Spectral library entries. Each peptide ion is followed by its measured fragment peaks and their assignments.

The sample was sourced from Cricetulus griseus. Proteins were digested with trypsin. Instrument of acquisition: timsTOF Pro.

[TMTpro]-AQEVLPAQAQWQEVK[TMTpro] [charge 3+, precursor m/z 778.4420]
141.10 21
152.13 2
156.09 5
159.09 47 W immonium
169.10 23
170.06 7
173.14 3
180.08 3
183.08 5
187.11 2
199.12 2
201.14 4
215.11 2
233.18 2
251.25 60
255.25 63
257.26 81
259.26 76
263.27 70
265.28 78
269.17 2
283.18 3
293.18 3
297.15 12 int(PAQ)
305.21 2
309.16 11
315.14 5
328.16 3
331.09 2
338.22 1
343.21 6
369.20 1
371.23 4
375.31 3
376.25 4 b1
385.22 4
388.29 1
399.21 9
421.27 2
423.26 4
425.19 3
433.27 1
451.32 19 y1
459.34 2
479.77 2
480.20 1
481.26 1
482.23 3
486.04 1
488.77 1 y5-NH3++
496.26 2 int(PAQAQ)
497.26 6
504.31 6 b2
532.27 1
548.29 1
550.39 24 y2
552.31 1 y6-H2O++
558.24 1
576.25 1
605.36 4 a3
606.85 6
621.27 1
623.31 1
633.35 38 b3
650.38 2
678.45 3
679.43 40 y3
682.33 4 int(PAQAQW)
704.43 10
712.35 1
717.42 2
731.41 6
732.42 63 b4
735.38 2
772.50 2
780.46 4
789.48 3 y4-H2O
790.46 9 y4-NH3
806.43 1
807.49 31 y4
817.51 5 a5
831.46 2
844.50 4
845.51 100 b5
875.48 1
935.52 2
942.56 3 b6
993.57 20 y5
1013.60 8 b7
1058.55 3
1121.63 2 y6
1142.66 4
1212.68 1 b9
1214.69 1
1216.64 2
1287.63 2
1341.76 2
1527.83 8
1783.90 2 b13
1791.71 4
How sure: very strong

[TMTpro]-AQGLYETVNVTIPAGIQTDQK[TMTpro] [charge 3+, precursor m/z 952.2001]
102.06 3
110.07 6
136.08 100 Y immonium
140.07 6
160.08 4
167.08 5
169.10 15
171.10 8
173.13 19
179.17 3
183.14 4
187.13 3
201.14 4
226.12 3
239.16 8
251.25 63
255.25 87
257.26 85
259.26 83
261.27 81
265.28 81
267.29 86
281.19 11
317.17 5
331.17 6
339.20 6 int(IPAG)
369.17 4
371.22 7
376.16 5
377.15 4
395.16 4
401.24 4
403.28 3
421.25 4
427.23 6
451.33 8
504.33 3
531.78 3
534.79 8
561.33 7 b3
579.37 12 y2
587.32 4
601.32 3
622.35 3 y9-H2O++
622.84 7 y9-NH3++
665.42 3
668.34 4
673.42 3
674.41 38 b4
681.40 6
687.90 4 y10++
694.40 7 y3
726.39 3
731.89 4
738.44 3
759.89 7
780.39 4
789.44 5
795.45 12 y4
809.49 3
832.48 4
837.37 12
837.48 26 b5
888.49 4
895.51 3
900.51 3
911.51 3
923.50 5 y5
946.56 3
954.03 20
954.51 5
966.52 22 b6
1031.54 4
1039.56 5
1049.56 17 b7-H2O
1067.57 29 b7
1093.60 4 y7
1148.62 55 b8-H2O
1164.65 6 y8
1166.63 26 b8
1261.71 87 y9
1271.66 6
1280.68 11 b9
1379.74 22 b10
1444.77 8
1463.79 17 b11-NH3
1480.78 9 b11
1490.78 7
1530.85 7
1558.93 4
1591.89 3
1674.91 3
1730.92 3
1772.87 3
1888.00 4
1901.10 13
1903.04 18
1905.04 56
2044.09 3
2170.14 5
How sure: very strong